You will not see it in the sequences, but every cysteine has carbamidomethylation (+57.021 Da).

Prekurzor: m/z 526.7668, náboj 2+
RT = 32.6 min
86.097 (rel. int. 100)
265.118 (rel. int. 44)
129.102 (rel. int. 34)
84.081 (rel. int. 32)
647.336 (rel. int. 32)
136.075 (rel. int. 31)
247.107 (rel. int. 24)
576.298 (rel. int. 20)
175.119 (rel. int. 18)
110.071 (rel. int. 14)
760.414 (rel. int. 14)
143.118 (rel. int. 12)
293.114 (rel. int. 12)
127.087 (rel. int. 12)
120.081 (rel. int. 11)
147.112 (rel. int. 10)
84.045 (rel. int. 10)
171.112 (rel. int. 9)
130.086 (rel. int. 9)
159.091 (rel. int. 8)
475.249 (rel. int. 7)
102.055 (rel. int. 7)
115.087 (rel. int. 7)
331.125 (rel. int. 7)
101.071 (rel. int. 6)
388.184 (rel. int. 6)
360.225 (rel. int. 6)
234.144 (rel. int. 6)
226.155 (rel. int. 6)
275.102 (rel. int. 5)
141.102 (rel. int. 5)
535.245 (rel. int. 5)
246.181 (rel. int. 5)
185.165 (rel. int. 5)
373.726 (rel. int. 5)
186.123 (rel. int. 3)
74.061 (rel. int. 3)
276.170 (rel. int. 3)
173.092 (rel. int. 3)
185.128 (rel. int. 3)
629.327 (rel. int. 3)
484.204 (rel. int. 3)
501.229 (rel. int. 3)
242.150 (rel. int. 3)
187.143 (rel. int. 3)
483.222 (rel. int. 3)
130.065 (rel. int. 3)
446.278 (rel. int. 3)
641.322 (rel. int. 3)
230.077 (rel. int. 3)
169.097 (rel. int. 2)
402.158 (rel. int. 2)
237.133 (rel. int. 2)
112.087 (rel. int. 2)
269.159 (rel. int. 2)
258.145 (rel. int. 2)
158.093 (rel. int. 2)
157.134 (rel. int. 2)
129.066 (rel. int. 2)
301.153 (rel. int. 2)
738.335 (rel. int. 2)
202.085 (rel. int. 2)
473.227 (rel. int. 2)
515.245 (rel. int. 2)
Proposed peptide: EYLATDNVK
Est. probability: 99%
Next best: n/a
Chemical formula: C46H73N11O17
Precursor error: +0.4 ppm
Bonds covered: 7 of 8
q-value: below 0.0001
Source protein: glutathione transferase (DPMN_000426, A0A9D4MI44)
Order not fixed by the main ion series: E1-Y2
Fragment ions: y1 at 147.112 | y2 at 246.181 | y3 at 360.225 | y4 at 475.249 | y5 at 576.298 | y6 at 647.336 | y7 at 760.414 | b2 at 293.114 | y1-H2O at 129.102 | y1-NH3 at 130.086 | y6-H2O at 629.327 | b2-H2O at 275.102 | b3-H2O at 388.184 | a1 at 102.055 | a2 at 265.118 | int. LA-CO at 157.134 | int. AT at 173.092 | int. LA at 185.128 | int. DN at 230.077 | int. TDN at 331.125 | int. ATDN at 402.158 | immonium T at 74.061 | immonium E-H2O at 84.045 | immonium K-NH3 at 84.081 | immonium L/I at 86.097 | immonium Y at 136.075

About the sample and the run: Sampled organism(s): Dreissena polymorpha. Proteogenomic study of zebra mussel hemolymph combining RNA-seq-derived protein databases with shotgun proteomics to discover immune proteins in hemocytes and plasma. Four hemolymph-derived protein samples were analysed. Proteins run briefly into SDS-PAGE, excised as a single band, trypsin digested; peptides analysed by LC-MS/MS on a Q Exactive HF. The protease used was trypsin.